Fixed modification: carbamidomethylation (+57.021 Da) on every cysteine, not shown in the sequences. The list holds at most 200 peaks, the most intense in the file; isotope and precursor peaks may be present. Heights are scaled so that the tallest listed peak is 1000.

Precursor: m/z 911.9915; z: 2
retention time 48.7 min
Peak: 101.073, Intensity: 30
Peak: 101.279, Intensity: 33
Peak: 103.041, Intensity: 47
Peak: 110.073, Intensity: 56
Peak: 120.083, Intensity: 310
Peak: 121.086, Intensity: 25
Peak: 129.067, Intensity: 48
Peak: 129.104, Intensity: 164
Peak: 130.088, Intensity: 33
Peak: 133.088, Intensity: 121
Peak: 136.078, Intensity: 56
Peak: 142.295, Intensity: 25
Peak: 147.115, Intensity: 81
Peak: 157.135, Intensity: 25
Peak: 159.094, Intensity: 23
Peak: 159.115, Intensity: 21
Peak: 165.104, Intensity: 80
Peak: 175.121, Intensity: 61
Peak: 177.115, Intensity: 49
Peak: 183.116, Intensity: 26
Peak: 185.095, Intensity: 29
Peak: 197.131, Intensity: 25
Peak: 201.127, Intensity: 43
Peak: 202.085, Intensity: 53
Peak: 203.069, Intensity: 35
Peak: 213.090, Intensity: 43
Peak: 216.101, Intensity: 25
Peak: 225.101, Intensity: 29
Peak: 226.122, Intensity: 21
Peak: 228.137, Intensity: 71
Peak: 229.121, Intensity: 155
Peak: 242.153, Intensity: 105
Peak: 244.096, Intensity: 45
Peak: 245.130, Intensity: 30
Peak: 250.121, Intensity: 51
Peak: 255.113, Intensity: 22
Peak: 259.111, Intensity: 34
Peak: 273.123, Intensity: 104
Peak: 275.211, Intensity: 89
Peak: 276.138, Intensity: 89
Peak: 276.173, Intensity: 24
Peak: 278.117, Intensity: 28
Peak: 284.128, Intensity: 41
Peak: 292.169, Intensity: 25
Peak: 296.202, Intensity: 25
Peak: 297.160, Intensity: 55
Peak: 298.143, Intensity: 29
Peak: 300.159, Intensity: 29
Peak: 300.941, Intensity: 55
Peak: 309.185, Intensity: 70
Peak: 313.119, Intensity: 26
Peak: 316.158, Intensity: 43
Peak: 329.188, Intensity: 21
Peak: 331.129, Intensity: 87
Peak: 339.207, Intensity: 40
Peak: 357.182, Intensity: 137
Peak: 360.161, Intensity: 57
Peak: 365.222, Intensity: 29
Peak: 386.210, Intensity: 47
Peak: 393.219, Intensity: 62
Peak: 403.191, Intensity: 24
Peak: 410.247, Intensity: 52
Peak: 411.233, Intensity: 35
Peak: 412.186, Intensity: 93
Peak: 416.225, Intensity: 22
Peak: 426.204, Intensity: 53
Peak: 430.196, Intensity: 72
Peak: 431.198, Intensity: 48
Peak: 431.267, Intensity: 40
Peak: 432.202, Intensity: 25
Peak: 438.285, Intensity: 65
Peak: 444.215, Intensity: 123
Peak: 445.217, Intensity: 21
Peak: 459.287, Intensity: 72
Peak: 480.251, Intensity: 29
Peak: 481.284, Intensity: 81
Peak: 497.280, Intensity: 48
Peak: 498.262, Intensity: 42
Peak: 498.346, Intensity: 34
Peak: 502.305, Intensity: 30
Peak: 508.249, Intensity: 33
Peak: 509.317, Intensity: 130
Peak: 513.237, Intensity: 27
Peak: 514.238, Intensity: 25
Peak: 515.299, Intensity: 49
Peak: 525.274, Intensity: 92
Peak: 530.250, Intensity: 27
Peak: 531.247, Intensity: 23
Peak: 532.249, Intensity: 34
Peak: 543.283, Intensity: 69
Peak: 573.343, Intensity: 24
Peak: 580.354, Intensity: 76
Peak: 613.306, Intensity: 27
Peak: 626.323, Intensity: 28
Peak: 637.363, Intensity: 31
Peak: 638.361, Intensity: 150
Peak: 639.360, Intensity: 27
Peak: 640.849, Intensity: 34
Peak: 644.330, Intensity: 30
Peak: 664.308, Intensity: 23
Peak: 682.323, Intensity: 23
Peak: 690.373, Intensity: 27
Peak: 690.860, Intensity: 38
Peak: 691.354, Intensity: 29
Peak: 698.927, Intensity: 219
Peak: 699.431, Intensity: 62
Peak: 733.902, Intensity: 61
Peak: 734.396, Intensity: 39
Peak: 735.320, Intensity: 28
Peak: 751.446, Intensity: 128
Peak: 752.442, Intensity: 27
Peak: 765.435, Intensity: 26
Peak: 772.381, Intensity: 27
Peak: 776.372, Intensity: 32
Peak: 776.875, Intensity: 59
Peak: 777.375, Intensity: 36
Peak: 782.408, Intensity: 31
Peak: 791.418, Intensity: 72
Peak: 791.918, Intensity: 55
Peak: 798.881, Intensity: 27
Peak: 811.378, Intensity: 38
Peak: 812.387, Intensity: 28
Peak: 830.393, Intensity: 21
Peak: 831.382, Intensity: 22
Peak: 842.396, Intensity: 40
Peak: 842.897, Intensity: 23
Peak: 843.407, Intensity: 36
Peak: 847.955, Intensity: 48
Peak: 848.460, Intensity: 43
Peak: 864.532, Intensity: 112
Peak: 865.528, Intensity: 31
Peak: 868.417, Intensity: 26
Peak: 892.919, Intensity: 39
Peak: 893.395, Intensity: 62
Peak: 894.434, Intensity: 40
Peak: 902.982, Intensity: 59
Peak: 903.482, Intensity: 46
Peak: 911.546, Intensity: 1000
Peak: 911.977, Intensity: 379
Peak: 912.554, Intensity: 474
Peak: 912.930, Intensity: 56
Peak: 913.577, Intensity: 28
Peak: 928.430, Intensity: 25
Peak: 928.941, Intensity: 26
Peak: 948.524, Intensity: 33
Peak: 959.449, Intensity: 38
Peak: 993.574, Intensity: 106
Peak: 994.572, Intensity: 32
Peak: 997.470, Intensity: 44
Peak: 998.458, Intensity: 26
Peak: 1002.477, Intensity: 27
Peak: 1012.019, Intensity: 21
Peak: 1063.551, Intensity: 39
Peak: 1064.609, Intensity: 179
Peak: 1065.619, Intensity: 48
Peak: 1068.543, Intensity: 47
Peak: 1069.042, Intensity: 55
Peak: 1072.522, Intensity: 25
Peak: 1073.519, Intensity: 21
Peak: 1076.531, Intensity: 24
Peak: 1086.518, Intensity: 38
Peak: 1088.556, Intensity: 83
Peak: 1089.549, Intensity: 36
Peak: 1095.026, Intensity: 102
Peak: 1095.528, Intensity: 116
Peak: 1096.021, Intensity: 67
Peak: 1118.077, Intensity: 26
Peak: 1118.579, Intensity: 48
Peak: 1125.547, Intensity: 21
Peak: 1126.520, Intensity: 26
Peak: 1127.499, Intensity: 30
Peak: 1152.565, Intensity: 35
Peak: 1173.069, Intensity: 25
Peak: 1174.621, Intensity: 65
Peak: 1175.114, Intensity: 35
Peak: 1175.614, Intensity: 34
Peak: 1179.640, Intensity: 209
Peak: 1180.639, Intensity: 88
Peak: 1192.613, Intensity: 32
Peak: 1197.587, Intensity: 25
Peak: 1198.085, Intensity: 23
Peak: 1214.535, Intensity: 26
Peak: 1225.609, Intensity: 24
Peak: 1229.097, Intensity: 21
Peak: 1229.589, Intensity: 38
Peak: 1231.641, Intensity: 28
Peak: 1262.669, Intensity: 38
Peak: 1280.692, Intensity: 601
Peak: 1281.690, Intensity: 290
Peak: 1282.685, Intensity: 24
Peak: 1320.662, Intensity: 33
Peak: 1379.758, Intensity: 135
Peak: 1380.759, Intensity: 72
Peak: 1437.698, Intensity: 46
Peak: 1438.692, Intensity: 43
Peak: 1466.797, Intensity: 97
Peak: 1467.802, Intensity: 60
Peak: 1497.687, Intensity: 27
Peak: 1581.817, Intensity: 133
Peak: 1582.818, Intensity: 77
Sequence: GAIDSVTDAEIIEAYKK (0.99)
Formula: C80H131N19O29; Calculated monoisotopic mass: 1821.9360 Da; Error: +17.8 ppm; Explained intensity: 38%; Bond coverage: 14 of 16; Precursor neutral mass: 1821.968 Da; Order not fixed by the main ion series: G1-A2, A14-Y15
Ions assigned:
| m/z | ion |
|---|---|
| 1280.692 | y11 |
| 1281.690 | y11 isotope |
| 1179.640 | y10 |
| 1064.609 | y9 |
| 129.104 | y1-H2O |
| 229.121 | int. ID |
| 638.361 | y5 |
| 357.182 | b4 |
| 1379.758 | y12 |
| 1581.817 | y14 |
| 509.317 | y4 |
| 751.446 | y6 |
| 444.215 | b5 |
| 864.532 | y7 |
| 993.574 | y8 |
| 242.153 | b3 |
| 1466.797 | y13 |
| 525.274 | b6-H2O |
| 275.211 | y2 |
| 1180.639 | y10 isotope |
| 147.115 | y1 |
| 1582.818 | y14 isotope |
| 791.418 | y14 2+ |
| 1380.759 | y12 isotope |
| 543.283 | b6 |
| 733.902 | y13 2+ |
| 1467.802 | y13 isotope |
| 902.982 | p-H2O 2+ |
| 136.078 | Imm-Y |
| 791.918 | y14 2+ isotope |
| 426.204 | b5-H2O |
| 1065.619 | y9 isotope |
| 847.955 | y15 2+ |
| 129.067 | b2 |
| 903.482 | p-H2O 2+ isotope |
| 201.127 | int. VT |
| 848.460 | y15 2+ isotope |
| 959.449 | b10 |
| 1262.669 | y11-H2O |
| 203.069 | int. DS |
| 640.849 | y11 2+ |
| 130.088 | y1-NH3 |
| 994.572 | y8 isotope |
| 865.528 | y7 isotope |
| 782.408 | y14-H2O 2+ |
| 644.330 | b7 |
| 101.073 | a2 |
| 300.159 | int. AID |
| 626.323 | b7-H2O |
| 639.360 | y5 isotope |
| 183.116 | int. VT-H2O |
| 292.169 | int. YK |
| 1072.522 | b11 |
| 1282.685 | y11 2nd isotope |
| 403.191 | int. DSVT |
| 445.217 | b5 isotope |
| 1073.519 | b11 isotope |
| 329.188 | a4 |
| 830.393 | b9 |

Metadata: The sample: material: bacterial cells; medium: meat simulation medium; time: exponential growth phase. Cleaved with trypsin. MS/MS on Q Exactive HF-X, fragmentation by HCD.